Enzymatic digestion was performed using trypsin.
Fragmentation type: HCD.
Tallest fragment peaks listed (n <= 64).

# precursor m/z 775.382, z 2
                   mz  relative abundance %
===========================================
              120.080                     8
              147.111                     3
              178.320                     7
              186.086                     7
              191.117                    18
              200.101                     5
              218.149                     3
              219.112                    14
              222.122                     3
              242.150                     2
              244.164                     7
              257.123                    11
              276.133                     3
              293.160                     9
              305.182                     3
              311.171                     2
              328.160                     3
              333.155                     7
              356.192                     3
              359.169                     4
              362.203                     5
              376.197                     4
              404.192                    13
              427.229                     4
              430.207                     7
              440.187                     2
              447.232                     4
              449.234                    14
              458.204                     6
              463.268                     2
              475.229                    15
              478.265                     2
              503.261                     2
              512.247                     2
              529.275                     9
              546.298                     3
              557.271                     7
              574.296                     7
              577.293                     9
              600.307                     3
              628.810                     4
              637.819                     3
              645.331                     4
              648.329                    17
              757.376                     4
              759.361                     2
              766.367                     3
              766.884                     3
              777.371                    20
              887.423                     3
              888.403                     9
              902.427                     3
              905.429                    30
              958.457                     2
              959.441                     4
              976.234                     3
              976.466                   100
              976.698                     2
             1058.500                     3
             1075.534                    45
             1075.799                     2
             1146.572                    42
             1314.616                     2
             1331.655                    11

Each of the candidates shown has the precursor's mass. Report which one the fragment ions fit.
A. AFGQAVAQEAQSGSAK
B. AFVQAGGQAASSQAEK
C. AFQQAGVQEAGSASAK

A fits best.

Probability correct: 0.99
Interpreted peaks: imm. F 120.080 | y1 147.111 | int GQ 186.086 | a2 191.117 | int QA 200.101 | y2 218.149 | b2 219.112 | int AVA 242.150 | int GQA 257.123 | b3 276.133 | y3 305.182 | int FGQ 333.155 | int GQAV 356.192 | y4 362.203 | a4 376.197 | b4 404.192 | a5 447.232 | y5 449.234 | b5-NH3 458.204 | b5 475.229 | a6 546.298 | b6-NH3 557.271 | b6 574.296 | y6 577.293 | y13-H2O²⁺ 628.810 | y13²⁺ 637.819 | b7 645.331 | y7 648.329 | y8-H2O 759.361 | y8 777.371 | y9-H2O 887.423 | y9-NH3 888.403 | b9 902.427 | y9 905.429 | y10-H2O 958.457 | y10-NH3 959.441 | y10 976.466 | y11-NH3 1058.500 | y11 1075.534 | y12 1146.572 | y14 1331.655